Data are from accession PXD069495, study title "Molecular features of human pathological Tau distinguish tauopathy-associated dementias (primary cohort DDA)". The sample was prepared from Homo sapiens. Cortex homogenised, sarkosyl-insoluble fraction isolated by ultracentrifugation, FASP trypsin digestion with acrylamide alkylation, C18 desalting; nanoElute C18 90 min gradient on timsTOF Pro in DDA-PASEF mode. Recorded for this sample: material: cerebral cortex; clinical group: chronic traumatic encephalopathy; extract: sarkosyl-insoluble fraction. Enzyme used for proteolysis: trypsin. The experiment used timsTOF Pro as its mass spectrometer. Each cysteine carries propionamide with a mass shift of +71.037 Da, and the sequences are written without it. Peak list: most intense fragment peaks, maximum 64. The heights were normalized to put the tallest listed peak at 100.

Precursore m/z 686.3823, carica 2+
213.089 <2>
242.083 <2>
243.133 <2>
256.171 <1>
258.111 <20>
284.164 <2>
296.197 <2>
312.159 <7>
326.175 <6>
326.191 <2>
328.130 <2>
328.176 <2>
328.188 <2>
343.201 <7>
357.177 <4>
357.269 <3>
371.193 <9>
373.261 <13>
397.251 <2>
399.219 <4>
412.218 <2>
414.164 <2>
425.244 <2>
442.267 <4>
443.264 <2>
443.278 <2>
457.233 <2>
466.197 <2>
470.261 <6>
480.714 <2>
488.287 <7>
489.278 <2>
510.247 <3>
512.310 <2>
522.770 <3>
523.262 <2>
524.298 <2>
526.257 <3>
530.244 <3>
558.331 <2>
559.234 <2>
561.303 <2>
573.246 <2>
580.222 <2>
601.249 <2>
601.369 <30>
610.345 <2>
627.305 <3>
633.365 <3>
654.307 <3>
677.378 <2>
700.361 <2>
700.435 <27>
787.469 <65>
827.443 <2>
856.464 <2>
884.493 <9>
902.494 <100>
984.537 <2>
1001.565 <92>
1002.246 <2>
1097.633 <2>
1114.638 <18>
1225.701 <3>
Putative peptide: LSRWEVIDVVR [strong]
Molecular formula: C62H102N18O17; Error: -12.4 ppm; Explained intensity: 17%; Bond coverage: 4 of 10; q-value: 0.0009; Neutral mass: 1370.750 Da; Stretches of unproven order: L1-E5, V9-R11
Assigned peaks: 373.261 y3+ | 488.287 y4+ | 601.369 y5+ | 677.378 p-H2O++ | 700.435 y6+ | 884.493 b7+